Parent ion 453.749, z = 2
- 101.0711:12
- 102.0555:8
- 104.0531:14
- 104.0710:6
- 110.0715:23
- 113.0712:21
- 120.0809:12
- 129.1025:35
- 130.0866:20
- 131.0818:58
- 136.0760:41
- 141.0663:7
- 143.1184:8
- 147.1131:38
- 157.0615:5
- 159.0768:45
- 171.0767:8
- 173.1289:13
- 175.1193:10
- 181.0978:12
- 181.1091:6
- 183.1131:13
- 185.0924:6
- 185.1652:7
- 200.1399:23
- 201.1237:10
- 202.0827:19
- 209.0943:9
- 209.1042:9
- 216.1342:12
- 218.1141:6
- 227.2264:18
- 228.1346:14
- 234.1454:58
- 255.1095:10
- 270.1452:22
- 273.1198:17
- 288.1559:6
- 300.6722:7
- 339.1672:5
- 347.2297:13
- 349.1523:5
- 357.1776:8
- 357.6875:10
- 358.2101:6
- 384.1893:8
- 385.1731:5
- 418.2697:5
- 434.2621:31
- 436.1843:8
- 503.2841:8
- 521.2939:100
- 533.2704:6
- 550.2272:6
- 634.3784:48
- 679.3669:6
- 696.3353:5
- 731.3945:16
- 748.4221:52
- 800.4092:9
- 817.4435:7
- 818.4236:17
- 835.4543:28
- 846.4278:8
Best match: ASNLSSLSK
How sure: firm, 99%
PTMs: none; Chemical formula: C37H67N11O15; Share of listed intensity explained: 68%; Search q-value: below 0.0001
Peaks accounted for: y1 = 147.1131; y2 = 234.1454; y3 = 347.2297; y4 = 434.2621; y5 = 521.2939; y6 = 634.3784; y7 = 748.4221; y8 = 835.4543; b2 = 159.0768; b3 = 273.1198; y1-H2O = 129.1025; y1-NH3 = 130.0866; y2-H2O = 216.1342; y5-H2O = 503.2841; y7-NH3 = 731.3945; y8-H2O = 817.4435; y8-NH3 = 818.4236; b2-H2O = 141.0663; b3-H2O = 255.1095; a2 = 131.0818; internal-LS-CO = 173.1289; internal-LS-H2O = 183.1131; internal-NL-CO = 200.1399; internal-LS = 201.1237; internal-SN = 202.0827; internal-NL = 228.1346; internal-LSS-H2O = 270.1452; internal-LSS = 288.1559

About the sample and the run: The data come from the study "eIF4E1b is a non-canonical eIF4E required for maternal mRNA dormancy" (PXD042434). The sample under study is from Danio rerio. Digestion was done with trypsin. The peptide ions were fragmented by HCD.